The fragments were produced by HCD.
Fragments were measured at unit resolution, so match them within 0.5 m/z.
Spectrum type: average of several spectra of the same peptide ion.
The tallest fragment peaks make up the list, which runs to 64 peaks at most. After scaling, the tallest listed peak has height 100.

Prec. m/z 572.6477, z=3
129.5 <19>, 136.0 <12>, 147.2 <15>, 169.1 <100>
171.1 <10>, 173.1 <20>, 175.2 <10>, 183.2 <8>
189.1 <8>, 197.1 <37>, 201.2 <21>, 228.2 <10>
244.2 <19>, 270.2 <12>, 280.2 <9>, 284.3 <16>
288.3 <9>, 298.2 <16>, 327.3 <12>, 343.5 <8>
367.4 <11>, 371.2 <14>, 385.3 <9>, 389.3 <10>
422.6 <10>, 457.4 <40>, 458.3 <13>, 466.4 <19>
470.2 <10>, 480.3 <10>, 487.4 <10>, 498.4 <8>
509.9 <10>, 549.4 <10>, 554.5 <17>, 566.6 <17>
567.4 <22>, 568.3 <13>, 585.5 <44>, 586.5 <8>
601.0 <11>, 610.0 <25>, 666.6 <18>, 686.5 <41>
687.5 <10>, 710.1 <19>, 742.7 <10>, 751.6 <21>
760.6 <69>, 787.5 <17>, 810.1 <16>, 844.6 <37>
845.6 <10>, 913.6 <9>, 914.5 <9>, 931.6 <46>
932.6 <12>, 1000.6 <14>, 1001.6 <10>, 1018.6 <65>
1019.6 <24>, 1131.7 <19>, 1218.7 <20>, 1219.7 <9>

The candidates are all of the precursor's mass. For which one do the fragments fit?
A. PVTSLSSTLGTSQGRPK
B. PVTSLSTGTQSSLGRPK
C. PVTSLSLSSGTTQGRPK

C - PVTSLSLSSGTTQGRPK. Ion matches (b and y): 16 for A, 19 for B and 25 for C.

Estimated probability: 0.99
Marked peaks: 147.2 is y1, 169.1 is a2, 197.1 is b2, 244.2 is y2, 270.2 is a3, 280.2 is b3-H2O, 298.2 is b3, 343.5 is y6^2, 367.4 is b4-H2O, 385.3 is b4, 457.4 is y4, 458.3 is y4 isotope, 466.4 is y9^2, 480.3 is b5-H2O, 498.4 is b5, 509.9 is y10^2, 566.6 is y11^2 or b12^2, 585.5 is y5, 586.5 is y5 isotope, 601.0 is y12-H2O^2, 610.0 is y12^2, 666.6 is y13^2, 686.5 is y6, 687.5 is y6 isotope, 710.1 is y14^2, 751.6 is y15-H2O^2, 760.6 is y15^2, 787.5 is y7, 810.1 is y16^2, 844.6 is y8, 845.6 is y8 isotope, 913.6 is y9-H2O, 914.5 is y9-NH3, 931.6 is y9, 932.6 is y9 isotope, 1000.6 is y10-H2O, 1001.6 is y10-H2O isotope, 1018.6 is y10, 1019.6 is y10 isotope, 1131.7 is y11 or b12, 1218.7 is y12, 1219.7 is y12 isotope